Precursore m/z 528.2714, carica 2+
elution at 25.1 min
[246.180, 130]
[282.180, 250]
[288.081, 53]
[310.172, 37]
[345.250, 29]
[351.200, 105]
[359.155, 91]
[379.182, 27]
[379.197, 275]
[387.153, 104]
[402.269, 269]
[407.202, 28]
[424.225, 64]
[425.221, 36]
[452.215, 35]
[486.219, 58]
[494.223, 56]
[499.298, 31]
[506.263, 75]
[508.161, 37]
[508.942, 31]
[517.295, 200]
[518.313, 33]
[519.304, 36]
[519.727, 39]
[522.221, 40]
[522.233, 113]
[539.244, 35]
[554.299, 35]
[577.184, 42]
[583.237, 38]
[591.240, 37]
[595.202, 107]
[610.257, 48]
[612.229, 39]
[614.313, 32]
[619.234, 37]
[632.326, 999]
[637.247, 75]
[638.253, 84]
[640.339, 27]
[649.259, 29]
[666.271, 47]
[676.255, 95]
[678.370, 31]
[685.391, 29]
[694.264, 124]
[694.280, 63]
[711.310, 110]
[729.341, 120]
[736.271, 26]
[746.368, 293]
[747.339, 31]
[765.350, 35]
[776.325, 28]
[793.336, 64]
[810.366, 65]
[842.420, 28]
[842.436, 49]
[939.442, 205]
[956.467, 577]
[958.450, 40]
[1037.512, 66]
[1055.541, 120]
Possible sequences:
1. VD[Dehydrated]INDDGVVK (90%)
Elemental formula: C45H74N12O17
Error: -1.2 ppm
Explained intensity: 63%
Bond coverage: 7 of 9
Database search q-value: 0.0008
Neutral mass: 1054.528 Da
Order taken from the database: D2-I3, V9-K10
Peak annotations:
632.326 → y6
956.467 → y9
746.368 → y7
402.269 → y4
282.180 → a3
939.442 → y9-NH3
517.295 → y5
246.180 → y2
694.264 → b7-NH3
729.341 → y7-NH3
1055.541 → precursor
387.153 → internal-DDGV
637.247 → b6-NH3
810.366 → b8
793.336 → b8-NH3
424.225 → b4
288.081 → internal-DDG
522.221 → b5-NH3
310.172 → b3
539.244 → b5
614.313 → y6-H2O
345.250 → y3
842.420 → y8-NH3

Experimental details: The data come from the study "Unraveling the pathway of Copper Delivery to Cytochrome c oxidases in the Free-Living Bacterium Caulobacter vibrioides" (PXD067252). Organism: Caulobacter vibrioides NA1000. Sample details: strain: NA1000; material: whole cells. The proteins had been digested by trypsin. Mass spectrometer used: timsTOF Pro.